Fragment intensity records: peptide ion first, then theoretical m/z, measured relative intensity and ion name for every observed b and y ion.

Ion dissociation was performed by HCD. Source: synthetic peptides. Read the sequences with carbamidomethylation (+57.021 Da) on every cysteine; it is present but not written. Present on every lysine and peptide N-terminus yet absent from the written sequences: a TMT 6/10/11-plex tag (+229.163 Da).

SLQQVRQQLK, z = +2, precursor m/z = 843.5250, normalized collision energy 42
317.202	53	b1
376.276	100	y1
430.286	43	b2
489.360	26	y2
558.345	48	b3
617.418	14	y3
685.427	12	y9++
686.403	61	b4
745.477	18	y4
785.472	25	b5
941.573	16	b6
1000.646	12	y6
1069.632	11	b7
1128.705	12	y7

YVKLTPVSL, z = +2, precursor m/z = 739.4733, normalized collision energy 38
132.102	2	y1
219.134	8	y2
318.202	1	y3
393.234	15	b1
415.255	11	y4
481.826	32	b4++
492.302	9	b2
516.303	2	y5
532.349	100	b5++
580.876	4	b6++
630.410	35	b7++
673.926	12	b8++
849.560	5	b3
962.644	5	b4
986.645	2	y7
1063.692	7	b5
1085.713	2	y8

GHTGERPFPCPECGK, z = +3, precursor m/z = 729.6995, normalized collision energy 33
410.215	33	y5++
434.235	33	b6++
538.757	33	y7++
593.328	33	y3
819.423	100	y5
882.424	33	y13++
979.454	67	y6
1076.507	33	y7